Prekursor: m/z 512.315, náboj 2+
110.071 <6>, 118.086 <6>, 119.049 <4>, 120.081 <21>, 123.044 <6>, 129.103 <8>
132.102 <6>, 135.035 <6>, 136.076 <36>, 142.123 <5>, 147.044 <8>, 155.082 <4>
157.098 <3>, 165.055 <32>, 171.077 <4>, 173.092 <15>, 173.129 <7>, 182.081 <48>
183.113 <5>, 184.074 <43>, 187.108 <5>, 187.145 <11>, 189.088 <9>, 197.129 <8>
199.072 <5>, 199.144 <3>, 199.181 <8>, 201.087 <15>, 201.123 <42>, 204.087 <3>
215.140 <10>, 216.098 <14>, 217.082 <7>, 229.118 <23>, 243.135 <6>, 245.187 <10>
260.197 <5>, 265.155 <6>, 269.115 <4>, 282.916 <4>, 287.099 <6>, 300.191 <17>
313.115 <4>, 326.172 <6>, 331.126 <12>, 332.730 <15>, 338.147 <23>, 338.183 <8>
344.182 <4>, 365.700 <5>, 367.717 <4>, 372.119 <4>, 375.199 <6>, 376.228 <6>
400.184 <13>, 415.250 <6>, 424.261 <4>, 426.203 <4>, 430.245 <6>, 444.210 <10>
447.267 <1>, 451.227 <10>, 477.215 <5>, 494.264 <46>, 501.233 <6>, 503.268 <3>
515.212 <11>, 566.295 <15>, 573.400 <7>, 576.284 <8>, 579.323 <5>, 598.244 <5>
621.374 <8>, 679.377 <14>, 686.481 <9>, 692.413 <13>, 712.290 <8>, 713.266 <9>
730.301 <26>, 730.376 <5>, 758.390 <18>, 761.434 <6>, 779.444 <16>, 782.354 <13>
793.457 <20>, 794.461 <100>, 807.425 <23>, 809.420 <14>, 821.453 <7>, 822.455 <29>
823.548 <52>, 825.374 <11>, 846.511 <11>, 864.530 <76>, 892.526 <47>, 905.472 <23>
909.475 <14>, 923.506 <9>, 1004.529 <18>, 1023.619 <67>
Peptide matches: {"AEHIKSLLI": "confident, 99%"}
Formula: C47H82N12O13
Explained intensity: 26%
Bonds covered: 6 of 8
Protein match: Integrator complex subunit 3 (INTS3, Q68E01)
Precursor neutral mass: 1022.615 Da
Stretches of unproven order: A1-E2, S6-L7
Interpreted peaks:
ion	m/z
y1	132.102
y2	245.187
y5	573.400
y6	686.481
y7	823.548
b2	201.087
b3	338.147
b4	451.227
b5	579.323
b7	779.444
b8	892.526
b7-18	761.434
a2	173.092
a8	864.530
parent	1023.619
immonium H	110.071
Likely co-fragmented peptide: NTDLGNDLY (2+), giving y1 182.081, b2 216.098, b3 331.126, b4 444.210, b5 501.233, b7 730.301

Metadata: The sample was taken from Homo sapiens. Recorded for this sample: material: primary tumor tissue (large intestine); clinical group: mucinous adenocarcinoma; extract: HLA class I peptides (W6/32 immunoprecipitation). Peptides analyzed as is, no protease digest. What were the spectra measured on? Orbitrap Ascend.